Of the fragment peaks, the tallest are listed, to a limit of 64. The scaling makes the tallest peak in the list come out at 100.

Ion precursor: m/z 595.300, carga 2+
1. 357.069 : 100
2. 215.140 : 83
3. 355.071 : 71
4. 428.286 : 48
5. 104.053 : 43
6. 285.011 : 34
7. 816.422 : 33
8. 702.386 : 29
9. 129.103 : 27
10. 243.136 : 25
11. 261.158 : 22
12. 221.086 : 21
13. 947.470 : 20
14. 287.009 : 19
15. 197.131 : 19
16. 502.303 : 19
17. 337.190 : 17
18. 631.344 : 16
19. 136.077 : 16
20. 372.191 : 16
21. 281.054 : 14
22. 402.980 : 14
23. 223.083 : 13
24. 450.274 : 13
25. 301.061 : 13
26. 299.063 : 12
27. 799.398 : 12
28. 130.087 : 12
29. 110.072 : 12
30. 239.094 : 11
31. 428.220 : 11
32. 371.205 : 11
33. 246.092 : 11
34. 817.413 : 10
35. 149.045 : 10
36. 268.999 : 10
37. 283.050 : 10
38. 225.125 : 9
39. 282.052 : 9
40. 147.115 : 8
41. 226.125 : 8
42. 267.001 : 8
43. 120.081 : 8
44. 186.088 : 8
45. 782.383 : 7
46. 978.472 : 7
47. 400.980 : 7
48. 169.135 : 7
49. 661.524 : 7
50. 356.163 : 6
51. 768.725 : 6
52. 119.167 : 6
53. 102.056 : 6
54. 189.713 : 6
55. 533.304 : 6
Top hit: ELMNAELQNK
ID confidence: 99%
Runners-up: none close
Monoisotopic mass: 1188.5809 Da
Explained intensity: 41%
Bonds covered: 7 of 9
From protein: Lon protease homolog, mitochondrial (PIM1, P36775)
Residues: 479-488
Organism: Saccharomyces cerevisiae
Order taken from the database: E1-L2, L7-Q8
Interpreted peaks:
215.140 a2
104.053 Imm-M
816.422 y7
702.386 y6
129.103 y1-H2O
243.136 b2
261.158 y2
947.470 y8
502.303 y4
631.344 y5
372.191 y3-NH3
799.398 y7-NH3
130.087 y1-NH3
428.220 int(NAEL)
371.205 y3-H2O
225.125 b2-H2O
147.115 y1
356.163 b3-H2O
102.056 a1

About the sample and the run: Sample origin: Saccharomyces cerevisiae. Recorded for this sample: material: mitochondria; genotype: wild type; method: Orbitrap Exploris 480, DDA positive mode. Proteolytic enzyme: trypsin. These are HCD spectra.